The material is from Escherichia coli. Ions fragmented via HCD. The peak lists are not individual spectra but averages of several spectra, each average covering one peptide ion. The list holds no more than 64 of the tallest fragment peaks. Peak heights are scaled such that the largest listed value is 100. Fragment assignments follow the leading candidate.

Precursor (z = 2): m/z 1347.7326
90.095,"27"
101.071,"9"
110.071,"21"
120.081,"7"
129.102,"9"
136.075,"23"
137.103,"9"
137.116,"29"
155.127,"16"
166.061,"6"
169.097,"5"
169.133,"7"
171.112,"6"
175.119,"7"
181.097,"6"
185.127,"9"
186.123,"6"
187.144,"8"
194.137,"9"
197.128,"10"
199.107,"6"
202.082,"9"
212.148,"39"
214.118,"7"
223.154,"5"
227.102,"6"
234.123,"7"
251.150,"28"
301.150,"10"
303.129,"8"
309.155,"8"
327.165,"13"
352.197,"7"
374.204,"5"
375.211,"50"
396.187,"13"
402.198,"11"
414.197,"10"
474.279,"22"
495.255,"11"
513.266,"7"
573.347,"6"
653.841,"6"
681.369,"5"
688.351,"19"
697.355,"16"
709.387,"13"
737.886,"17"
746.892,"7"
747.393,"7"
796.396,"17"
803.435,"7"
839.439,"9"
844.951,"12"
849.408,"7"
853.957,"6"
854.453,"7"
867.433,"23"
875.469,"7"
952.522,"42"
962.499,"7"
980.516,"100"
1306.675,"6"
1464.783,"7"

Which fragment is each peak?
101.071 -> Imm-Q; 110.071 -> Imm-H; 136.075 -> Imm-Y; 137.116 -> y1-H2O; 155.127 -> y1; 171.112 -> internal-PT-CO; 181.097 -> internal-PT-H2O; 185.127 -> internal-AI; 186.123 -> internal-NV-CO; 194.137 -> y2-H2O; 199.107 -> internal-PT; 202.082 -> internal-SN; 212.148 -> y2; 214.118 -> internal-NV; 223.154 -> a2; 251.150 -> b2; 301.150 -> internal-SNV; 303.129 -> internal-TSN; 309.155 -> internal-PTQ-H2O; 327.165 -> internal-PTQ; 352.197 -> b3; 375.211 -> y3; 402.198 -> internal-TSNV; 414.197 -> internal-PTQS; 474.279 -> y4; 513.266 -> internal-PTQSV; 573.347 -> y5; 681.369 -> b5; 688.351 -> b12-H2O^2+; 697.355 -> b12^2+; 737.886 -> b13-H2O^2+; 746.892 -> b13^2+; 747.393 -> b13^2+ isotope; 796.396 -> b6; 803.435 -> b14^2+; 839.439 -> a7; 844.951 -> b15-H2O^2+; 853.957 -> b15^2+; 854.453 -> b15^2+ isotope; 867.433 -> b7; 875.469 -> y8; 952.522 -> a8; 962.499 -> b8-H2O; 980.516 -> b8; 1306.675 -> b11

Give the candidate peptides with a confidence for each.
LHTYR(+10.01)DAIPTQSVLTITSNVVYGK(+8.01)
Reliability: near certain, 99%

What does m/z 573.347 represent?
Peak at m/z 573.347, assigned y5: the last 5 residues (VVYGK), charge 1+.

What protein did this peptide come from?
Formate acetyltransferase 1 (pflB, P09373), residues 592 to 615.